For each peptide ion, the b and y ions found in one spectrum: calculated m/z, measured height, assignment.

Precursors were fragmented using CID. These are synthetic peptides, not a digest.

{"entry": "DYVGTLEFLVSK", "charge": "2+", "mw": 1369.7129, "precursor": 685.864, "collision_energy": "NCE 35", "peakList": [[234.145,13,"y2"],[279.098,29,"b2"],[333.213,18,"y3"],[378.166,21,"b3"],[435.187,4,"b4"],[446.297,11,"y4"],[497.284,1,"y9++"],[536.235,9,"b5"],[546.819,41,"y10++"],[593.366,17,"y5"],[628.350,2,"y11++"],[649.319,15,"b6"],[722.408,30,"y6"],[778.362,10,"b7"],[835.492,26,"y7"],[925.430,8,"b8"],[936.540,15,"y8"],[993.562,100,"y9"],[1038.514,21,"b9"],[1092.630,38,"y10"],[1137.583,27,"b10"],[1224.615,6,"b11"]]}

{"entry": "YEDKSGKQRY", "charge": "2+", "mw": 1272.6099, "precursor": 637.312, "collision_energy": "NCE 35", "peakList": [[293.113,11,"b2"],[338.182,8,"y2"],[369.698,3,"y6++"],[408.140,17,"b3"],[433.746,56,"y7++"],[466.241,20,"y3"],[491.259,100,"y8++"],[536.235,9,"b4"],[546.775,41,"b9++"],[555.781,70,"y9++"],[594.336,7,"y4"],[623.267,10,"b5"],[651.357,43,"y5"],[680.289,3,"b6"],[738.389,99,"y6"],[808.384,7,"b7"],[866.484,20,"y7"],[936.442,3,"b8"],[981.511,19,"y8"]]}

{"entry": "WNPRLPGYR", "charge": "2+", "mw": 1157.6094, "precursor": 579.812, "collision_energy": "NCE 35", "peakList": [[175.119,17,"y1"],[301.130,15,"b2"],[303.174,1,"y5++"],[338.182,2,"y2"],[381.224,1,"y6++"],[395.204,4,"y3"],[429.751,100,"y7++"],[486.772,12,"y8++"],[492.257,68,"y4"],[554.283,30,"b4"],[605.341,47,"y5"],[667.367,22,"b5"],[761.442,2,"y6"],[821.442,6,"b7"],[858.494,10,"y7"],[984.505,51,"b8"]]}

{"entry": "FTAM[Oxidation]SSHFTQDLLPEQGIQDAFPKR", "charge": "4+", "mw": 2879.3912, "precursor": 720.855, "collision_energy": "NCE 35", "peakList": [[463.197,13,"b8++"],[500.272,3,"y13+++"],[516.285,2,"y9++"],[580.315,2,"y10++"],[618.372,2,"y5"],[618.995,2,"y16+++"],[635.264,12,"b11++"],[644.836,2,"y11++"],[691.806,20,"b12++"],[693.362,100,"y12++"],[748.348,22,"b13++"],[749.904,10,"y13++"],[805.408,1,"y21+++"],[806.446,3,"y14++"],[854.420,1,"y22+++"],[863.960,4,"y15++"],[878.099,12,"y23+++"],[911.782,1,"y24+++"],[927.989,2,"y16++"],[1495.689,2,"b13"]]}

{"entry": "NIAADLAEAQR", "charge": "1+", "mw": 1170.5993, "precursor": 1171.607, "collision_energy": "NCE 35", "peakList": [[374.215,20,"y3"],[574.294,10,"y5"],[598.320,10,"b6"],[669.357,30,"b7"],[687.378,100,"y6"],[798.399,20,"b8"],[873.442,50,"y8"],[944.480,20,"y9"],[1057.564,20,"y10"]]}

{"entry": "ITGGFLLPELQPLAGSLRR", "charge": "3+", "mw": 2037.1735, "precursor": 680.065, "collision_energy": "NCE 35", "peakList": [[215.139,2,"b2"],[329.182,1,"b4"],[476.250,7,"b5"],[555.841,2,"y10++"],[589.334,12,"b6"],[620.362,1,"y11++"],[659.395,3,"y6"],[668.888,87,"y12++"],[702.419,12,"b7"],[781.972,57,"y14++"],[855.507,13,"y15++"],[869.532,2,"y8"],[884.017,9,"y16++"],[912.528,100,"y17++"],[963.052,19,"y18++"]]}

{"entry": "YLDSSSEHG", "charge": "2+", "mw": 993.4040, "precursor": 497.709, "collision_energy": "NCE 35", "peakList": [[277.155,33,"b2"],[392.182,10,"b3"],[416.178,4,"y8++"],[429.173,5,"y4"],[460.193,3,"b8++"],[479.214,10,"b4"],[516.205,6,"y5"],[566.246,1,"b5"],[603.237,13,"y6"],[718.264,100,"y7"],[831.348,3,"y8"]]}

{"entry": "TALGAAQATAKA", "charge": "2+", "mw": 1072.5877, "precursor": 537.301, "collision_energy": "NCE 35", "peakList": [[173.092,5,"b2"],[218.150,4,"y2"],[286.176,7,"b3"],[289.187,5,"y3"],[343.198,2,"b4"],[390.235,8,"y4"],[394.717,3,"y9++"],[414.235,24,"b5"],[451.259,50,"y10++"],[461.272,8,"y5"],[485.272,7,"b6"],[486.777,2,"y11++"],[492.777,100,"b11++"],[589.330,8,"y6"],[613.330,7,"b7"],[660.367,17,"y7"],[684.367,9,"b8"],[731.405,8,"y8"],[785.415,7,"b9"],[788.426,29,"y9"],[856.452,29,"b10"],[901.510,13,"y10"]]}